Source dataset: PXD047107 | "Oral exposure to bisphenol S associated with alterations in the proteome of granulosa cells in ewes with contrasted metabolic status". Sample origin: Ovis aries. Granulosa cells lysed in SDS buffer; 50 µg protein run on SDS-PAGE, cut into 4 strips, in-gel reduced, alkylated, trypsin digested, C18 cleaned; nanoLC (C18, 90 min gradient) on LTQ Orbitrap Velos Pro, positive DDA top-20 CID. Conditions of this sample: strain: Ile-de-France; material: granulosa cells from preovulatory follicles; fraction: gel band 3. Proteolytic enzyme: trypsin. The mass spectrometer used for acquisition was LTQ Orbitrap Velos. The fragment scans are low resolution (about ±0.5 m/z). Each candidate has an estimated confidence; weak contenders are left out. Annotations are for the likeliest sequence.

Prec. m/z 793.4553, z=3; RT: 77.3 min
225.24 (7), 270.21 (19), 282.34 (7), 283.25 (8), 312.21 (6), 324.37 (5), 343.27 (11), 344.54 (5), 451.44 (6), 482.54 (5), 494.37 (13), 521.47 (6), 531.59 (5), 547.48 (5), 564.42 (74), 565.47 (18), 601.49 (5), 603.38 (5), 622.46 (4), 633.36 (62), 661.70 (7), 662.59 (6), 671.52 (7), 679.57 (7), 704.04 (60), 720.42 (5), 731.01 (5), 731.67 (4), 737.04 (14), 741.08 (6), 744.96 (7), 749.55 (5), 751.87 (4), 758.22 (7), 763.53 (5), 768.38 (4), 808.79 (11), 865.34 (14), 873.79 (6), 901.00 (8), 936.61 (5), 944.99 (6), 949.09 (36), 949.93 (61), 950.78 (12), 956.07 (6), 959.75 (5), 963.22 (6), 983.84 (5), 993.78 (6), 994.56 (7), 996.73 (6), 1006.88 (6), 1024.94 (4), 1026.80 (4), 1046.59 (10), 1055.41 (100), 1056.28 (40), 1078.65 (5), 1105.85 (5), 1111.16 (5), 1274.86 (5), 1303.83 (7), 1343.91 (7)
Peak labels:
  808.79 y14++
  865.34 y15++
  949.09 y17++
  633.36 y17+++
  1055.41 y19++
  704.04 y19+++
  737.04 y20+++
  270.21 b3
  763.53 b8
What it could be:
1. AVVPDPALKPLALLYEQAASRR (secure)
Theoretical neutral mass: 2377.3482 Da
Precursor mass error: -1.7 ppm
Bonds covered: 5 of 21
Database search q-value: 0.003
Precursor neutral mass: 2377.344 Da